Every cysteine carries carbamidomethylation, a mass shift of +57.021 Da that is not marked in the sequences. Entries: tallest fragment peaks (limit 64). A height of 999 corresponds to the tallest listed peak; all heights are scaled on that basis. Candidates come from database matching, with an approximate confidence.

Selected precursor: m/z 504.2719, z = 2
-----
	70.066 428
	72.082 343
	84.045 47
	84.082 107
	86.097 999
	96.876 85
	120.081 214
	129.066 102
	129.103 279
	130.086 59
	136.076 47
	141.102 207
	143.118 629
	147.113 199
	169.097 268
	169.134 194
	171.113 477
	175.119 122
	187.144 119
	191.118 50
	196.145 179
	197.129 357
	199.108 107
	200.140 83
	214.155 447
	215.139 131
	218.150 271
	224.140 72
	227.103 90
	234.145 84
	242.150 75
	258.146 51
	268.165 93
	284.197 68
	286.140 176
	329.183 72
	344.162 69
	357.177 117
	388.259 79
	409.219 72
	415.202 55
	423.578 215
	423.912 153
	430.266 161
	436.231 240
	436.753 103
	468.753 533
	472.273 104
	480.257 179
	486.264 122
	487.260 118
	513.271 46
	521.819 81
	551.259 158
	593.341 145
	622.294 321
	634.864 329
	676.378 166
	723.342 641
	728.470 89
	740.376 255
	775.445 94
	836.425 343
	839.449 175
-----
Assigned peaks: 175.119: y1, 409.219: y3, 480.257: y4, 593.341: y5, 740.376: y6, 839.449: y7, 468.753: y8²⁺, 169.097: b2, 268.165: b3, 415.202: b4, 676.378: y6-CH4SO, 775.445: y7-CH4SO, 436.753: y8-CH4SO²⁺, 141.102: a2, 472.273: prec-CH4SO²⁺, 344.162: int(PVM(ox)), 70.066: immonium P, 72.082: immonium V, 86.097: immonium L/I, 136.076: immonium Y
Plausible peptides:
1. APVM(ox)LAAYR (confidence 99%)
Chemical formula: C45H74N12O12S; Calculated monoisotopic mass: 1006.5270 Da; Bond coverage: 7 of 8; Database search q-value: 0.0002; Precursor neutral mass: 1006.529 Da; Residues the ladder does not order: A7-Y8
Probably mixed in: AVITADGGFR (2+), giving 171.113: b2, 284.197: b3, 436.231: y4, 551.259: y5, 622.294: y6, 723.342: y7, 836.425: y8

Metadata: Conditions of this sample: organism: Synechococcus; treatment: cyanophage infection. The sample was digested using trypsin. For these measurements the instrument was Q Exactive and fragmentation was done by HCD.